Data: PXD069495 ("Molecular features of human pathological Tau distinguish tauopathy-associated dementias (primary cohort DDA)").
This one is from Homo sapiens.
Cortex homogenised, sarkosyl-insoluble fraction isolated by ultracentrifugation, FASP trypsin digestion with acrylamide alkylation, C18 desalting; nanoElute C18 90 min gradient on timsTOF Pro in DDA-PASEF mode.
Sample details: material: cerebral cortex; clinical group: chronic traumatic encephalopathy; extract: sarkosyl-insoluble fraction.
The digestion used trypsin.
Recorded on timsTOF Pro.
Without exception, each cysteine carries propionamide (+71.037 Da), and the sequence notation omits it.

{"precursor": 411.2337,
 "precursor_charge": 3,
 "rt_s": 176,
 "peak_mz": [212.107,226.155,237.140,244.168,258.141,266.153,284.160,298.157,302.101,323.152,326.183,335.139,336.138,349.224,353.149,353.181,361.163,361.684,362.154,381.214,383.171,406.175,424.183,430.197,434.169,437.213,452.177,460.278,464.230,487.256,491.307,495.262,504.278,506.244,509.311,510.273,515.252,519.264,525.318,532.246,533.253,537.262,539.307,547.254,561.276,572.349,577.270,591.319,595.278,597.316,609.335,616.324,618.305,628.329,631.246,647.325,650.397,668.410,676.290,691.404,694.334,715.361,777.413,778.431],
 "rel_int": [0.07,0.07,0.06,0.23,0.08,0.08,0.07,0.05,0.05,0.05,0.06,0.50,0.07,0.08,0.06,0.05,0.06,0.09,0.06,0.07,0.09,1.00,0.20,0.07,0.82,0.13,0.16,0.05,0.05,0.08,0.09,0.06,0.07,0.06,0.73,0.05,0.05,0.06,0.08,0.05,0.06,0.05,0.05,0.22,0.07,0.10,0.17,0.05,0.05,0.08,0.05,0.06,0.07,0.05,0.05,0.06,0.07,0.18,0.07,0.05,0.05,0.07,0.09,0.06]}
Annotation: 244.168 -> y2 | 509.311 -> y5 | 212.107 -> b2 | 437.213 -> b4 | 595.278 -> b6 | 226.155 -> y2-H2O | 778.431 -> y8-NH3 | 577.270 -> b6-H2O | 353.181 -> b7-H2O++
Matches:
- QT[Dehydrated]PQASKPPAPK | doubtful
- QTPQAS[Dehydrated]KPPAPK | doubtful
Localization is not certain.
Measured neutral mass: 1230.679 Da